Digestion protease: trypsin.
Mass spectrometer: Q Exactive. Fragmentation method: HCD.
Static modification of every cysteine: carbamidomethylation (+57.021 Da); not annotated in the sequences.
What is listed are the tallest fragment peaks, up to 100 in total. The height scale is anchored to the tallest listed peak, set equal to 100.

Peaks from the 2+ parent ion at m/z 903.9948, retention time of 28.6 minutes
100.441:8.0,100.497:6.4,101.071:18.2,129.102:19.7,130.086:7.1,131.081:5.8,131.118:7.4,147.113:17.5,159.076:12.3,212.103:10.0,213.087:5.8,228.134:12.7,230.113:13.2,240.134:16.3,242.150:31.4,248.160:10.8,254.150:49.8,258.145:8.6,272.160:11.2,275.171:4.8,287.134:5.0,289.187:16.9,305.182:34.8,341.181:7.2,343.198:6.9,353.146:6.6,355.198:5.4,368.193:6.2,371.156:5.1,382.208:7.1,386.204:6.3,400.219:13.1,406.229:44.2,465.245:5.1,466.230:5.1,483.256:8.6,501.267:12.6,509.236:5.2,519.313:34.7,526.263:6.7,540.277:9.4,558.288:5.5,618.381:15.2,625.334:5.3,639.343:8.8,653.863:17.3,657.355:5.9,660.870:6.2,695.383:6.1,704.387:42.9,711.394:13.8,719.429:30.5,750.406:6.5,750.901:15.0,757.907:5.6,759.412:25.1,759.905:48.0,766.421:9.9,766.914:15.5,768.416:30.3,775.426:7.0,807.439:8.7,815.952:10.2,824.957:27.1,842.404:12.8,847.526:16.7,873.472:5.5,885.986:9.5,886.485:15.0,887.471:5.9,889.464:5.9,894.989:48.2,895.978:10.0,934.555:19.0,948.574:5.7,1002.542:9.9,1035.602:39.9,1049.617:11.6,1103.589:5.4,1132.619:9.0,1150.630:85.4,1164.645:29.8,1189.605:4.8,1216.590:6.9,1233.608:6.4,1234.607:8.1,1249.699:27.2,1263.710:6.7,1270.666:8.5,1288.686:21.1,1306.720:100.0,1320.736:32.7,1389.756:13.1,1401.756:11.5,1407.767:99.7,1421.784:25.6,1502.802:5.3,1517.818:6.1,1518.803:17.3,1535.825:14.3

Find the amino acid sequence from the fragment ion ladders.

In neutral form, the 2+ precursor at m/z 903.9948 has a mass of 1805.975 Da.

y ladder, read from the C-terminal end, beginning with water plus a proton (19.018):
y1 147.113: +128.095 = K
y2 248.160: +101.047 = T
y3 305.182: +57.022 = G
y4 406.229: +101.047 = T
y5 519.313: +113.084 = L/I
y6 618.381: +99.068 = V
y7 719.429: +101.048 = T
y8 847.526: +128.097 = K
y9 934.555: +87.029 = S
y10 1035.602: +101.047 = T
y11 1150.630: +115.028 = D
y12 1249.699: +99.069 = V
y13 1306.720: +57.021 = G
y14 1407.767: +101.047 = T
y15 1535.825: +128.058 = Q
Remainder from the last y ion to MH+: 271.16 = a gap, not read here

b series, N-terminal end first, starting from the mass of a proton (1.007):
b2 159.076: +158.069 = a mass that would fit A + S, or G + T
b3 272.160: +113.084 = L/I
b4 400.219: +128.059 = Q
b5 501.267: +101.048 = T
b6 558.288: +57.021 = G
b7 657.355: +99.067 = V
b ion 1189.605: +532.250 = a gap, not read here
b ion 1401.756: +212.151 = a mass that would fit L/I + V
b ion 1502.802: +101.046 = T
Gap from the last b ion to MH+ - H2O: 286.17 = a gap, not read here

Partial sequence: <gap 158.069>LQTGVDTSKTVLTGTK. I and L are not distinguished.

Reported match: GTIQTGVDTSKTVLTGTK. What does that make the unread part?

- GT: calculated 158.069, observed 158.069
The whole peptide comes to 1805.973 Da, against 1805.975 measured.

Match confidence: firm, 99%
Fragment annotation: y13 1306.720; y14 1407.767; y11 1150.630; b3-18 254.150; prec-18(2+) 894.989; y15-17(2+) 759.905; y4 406.229; y14(2+) 704.387; y10 1035.602; y3 305.182; y5 519.313; int(IQ) 242.150; y7 719.429; y15(2+) 768.416; y12 1249.699; y16(2+) 824.957; y15-18(2+) 759.412; y1-18 129.102; y9 934.555; immonium Q 101.071; y1 147.113; y15-17 1518.803; y13(2+) 653.863; y8 847.526; int(TGV-18) 240.134; y6 618.381; y15 1535.825; int(QT) 230.113; b4 400.219; y14-18 1389.756; b5 501.267; b2 159.076; b14 1401.756; b3 272.160; y2 248.160; y16-18(2+) 815.952; int(QT-18) 212.103; b6-18 540.277; y11-18 1132.619; b7-18 639.343; b5-18 483.256; int(TGV) 258.145; b13-18 1270.666; b4-18 382.208; y1-17 130.086; int(TIQ) 343.198; int(QTGV) 386.204; y15-18 1517.818; y14-18(2+) 695.383; b7 657.355; a2 131.081; b6 558.288; b15 1502.802; int(QTG) 287.134; b12 1189.605